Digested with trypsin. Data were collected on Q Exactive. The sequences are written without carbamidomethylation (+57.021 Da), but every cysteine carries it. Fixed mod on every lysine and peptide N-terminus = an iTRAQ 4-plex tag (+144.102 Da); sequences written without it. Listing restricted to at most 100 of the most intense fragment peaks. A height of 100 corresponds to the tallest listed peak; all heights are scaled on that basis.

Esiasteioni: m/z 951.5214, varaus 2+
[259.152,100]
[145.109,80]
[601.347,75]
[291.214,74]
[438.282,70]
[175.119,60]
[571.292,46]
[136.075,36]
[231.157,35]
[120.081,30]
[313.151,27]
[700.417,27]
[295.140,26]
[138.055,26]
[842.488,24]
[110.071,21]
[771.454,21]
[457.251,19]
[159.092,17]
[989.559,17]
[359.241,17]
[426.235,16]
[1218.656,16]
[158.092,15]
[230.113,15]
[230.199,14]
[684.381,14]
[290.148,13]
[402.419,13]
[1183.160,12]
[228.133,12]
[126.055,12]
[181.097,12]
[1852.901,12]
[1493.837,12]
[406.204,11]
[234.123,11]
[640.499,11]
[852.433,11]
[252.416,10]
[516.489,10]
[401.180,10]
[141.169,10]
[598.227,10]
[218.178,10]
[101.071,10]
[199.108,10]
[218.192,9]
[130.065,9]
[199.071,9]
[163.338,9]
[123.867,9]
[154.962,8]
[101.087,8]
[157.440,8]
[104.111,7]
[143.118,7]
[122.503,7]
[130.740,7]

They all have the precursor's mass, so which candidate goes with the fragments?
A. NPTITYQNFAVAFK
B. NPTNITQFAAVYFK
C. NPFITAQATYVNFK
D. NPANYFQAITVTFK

B fits best. The b and y ion matches total 4 for A, 12 for B, 3 for C and 3 for D.

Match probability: 99%
Fragment ions: 259.152 [b1], 145.109 [whole tag], 601.347 [y3], 291.214 [y1], 438.282 [y2], 571.292 [b4], 136.075 [imm. Y], 231.157 [a1], 120.081 [imm. F], 313.151 [internal-PTN], 700.417 [y4], 295.140 [internal-PTN-H2O], 842.488 [y6], 771.454 [y5], 457.251 [b3], 989.559 [y7], 426.235 [internal-PTNI], 1218.656 [y9], 230.113 [internal-TQ], 684.381 [b5], 290.148 [internal-FAA], 228.133 [internal-NI], 181.097 [internal-PT-H2O], 101.071 [imm. Q], 199.108 [internal-PT]